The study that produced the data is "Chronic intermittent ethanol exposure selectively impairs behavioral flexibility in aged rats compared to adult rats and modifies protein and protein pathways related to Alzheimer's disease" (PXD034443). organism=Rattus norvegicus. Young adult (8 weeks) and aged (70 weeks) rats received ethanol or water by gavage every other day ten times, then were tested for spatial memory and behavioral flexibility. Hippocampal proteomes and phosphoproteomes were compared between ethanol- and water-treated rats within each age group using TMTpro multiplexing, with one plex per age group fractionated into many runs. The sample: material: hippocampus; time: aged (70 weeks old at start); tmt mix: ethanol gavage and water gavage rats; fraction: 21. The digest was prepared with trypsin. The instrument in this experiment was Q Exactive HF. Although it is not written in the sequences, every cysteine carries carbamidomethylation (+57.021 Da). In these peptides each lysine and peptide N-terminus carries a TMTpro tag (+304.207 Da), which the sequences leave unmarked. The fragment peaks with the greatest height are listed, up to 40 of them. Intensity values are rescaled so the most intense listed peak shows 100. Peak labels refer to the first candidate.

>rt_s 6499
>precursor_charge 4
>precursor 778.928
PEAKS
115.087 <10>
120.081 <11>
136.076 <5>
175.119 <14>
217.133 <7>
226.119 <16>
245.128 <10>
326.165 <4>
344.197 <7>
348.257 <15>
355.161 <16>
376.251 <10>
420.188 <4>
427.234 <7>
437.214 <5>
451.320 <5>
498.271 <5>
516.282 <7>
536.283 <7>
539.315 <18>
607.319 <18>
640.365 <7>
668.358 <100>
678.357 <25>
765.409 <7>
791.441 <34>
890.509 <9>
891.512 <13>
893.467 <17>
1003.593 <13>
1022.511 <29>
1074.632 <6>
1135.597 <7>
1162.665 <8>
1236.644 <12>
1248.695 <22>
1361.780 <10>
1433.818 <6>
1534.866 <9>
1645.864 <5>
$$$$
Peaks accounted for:
  668.358 b3
  791.441 y7
  1022.511 b6
  678.357 y6
  1248.695 y12
  607.319 y5
  539.315 b2
  893.467 b5
  355.161 int(EPQ)
  226.119 int(PQ)
  348.257 a1
  175.119 y1
  1003.593 y9
  1236.644 b8
  120.081 imm(F)
  245.128 int(PF)
  376.251 b1
  1361.780 y13
  890.509 y8
  217.133 int(PF-CO)
  536.283 y4
  1135.597 b7
  765.409 b4
  516.282 int(PFVTA)
  344.197 int(PFV)
  640.365 a3
  1074.632 y10
  437.214 y3
  136.076 imm(Y)
  420.188 y3-NH3
Potential peptides:
1. AYEPQELTPFVTAISSALVIAAVFDR 99%
PTMs: only the fixed ones
Chemical formula: C138[13C]7H227N31[15N]2O42
Share of listed intensity explained: 87%
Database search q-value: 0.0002
Stretches of unproven order: P9-A13, F24-D25